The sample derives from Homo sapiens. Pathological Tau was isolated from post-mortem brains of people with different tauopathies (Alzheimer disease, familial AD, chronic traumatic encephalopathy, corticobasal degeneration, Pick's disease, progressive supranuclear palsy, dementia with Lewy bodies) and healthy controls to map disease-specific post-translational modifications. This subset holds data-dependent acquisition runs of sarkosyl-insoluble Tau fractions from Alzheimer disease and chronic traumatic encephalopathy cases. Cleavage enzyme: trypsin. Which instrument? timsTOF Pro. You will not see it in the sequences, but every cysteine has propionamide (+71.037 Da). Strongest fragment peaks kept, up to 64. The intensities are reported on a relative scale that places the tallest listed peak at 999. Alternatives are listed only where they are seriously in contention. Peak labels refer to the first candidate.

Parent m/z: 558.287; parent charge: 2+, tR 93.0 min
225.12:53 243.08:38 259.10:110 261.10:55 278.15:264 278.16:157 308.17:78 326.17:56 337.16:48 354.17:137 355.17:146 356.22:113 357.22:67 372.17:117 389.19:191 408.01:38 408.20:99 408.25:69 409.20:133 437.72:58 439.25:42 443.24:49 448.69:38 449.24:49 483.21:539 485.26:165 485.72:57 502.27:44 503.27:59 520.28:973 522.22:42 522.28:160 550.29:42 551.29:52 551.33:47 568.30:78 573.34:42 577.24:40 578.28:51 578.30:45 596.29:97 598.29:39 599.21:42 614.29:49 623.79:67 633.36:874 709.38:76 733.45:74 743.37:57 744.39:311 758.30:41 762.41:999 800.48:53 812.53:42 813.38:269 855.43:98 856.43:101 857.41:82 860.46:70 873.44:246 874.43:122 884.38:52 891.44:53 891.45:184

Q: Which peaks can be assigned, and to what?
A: 520.28 is y4 | 633.36 is y5 | 762.41 is y6 | 891.45 is y7 | 225.12 is b2 | 354.17 is b3 | 483.21 is b4 | 596.29 is b5 | 709.38 is b6 | 389.19 is y3-H2O | 502.27 is y4-H2O | 873.44 is y7-H2O | 874.43 is y7-NH3 | 578.28 is b5-H2O | 326.17 is a3 | 568.30 is a5 | 356.22 is int(EIL) | 485.26 is int(LEEI)

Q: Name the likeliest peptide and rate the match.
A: (pyro)-QLEEILEMK (confidence 0.99)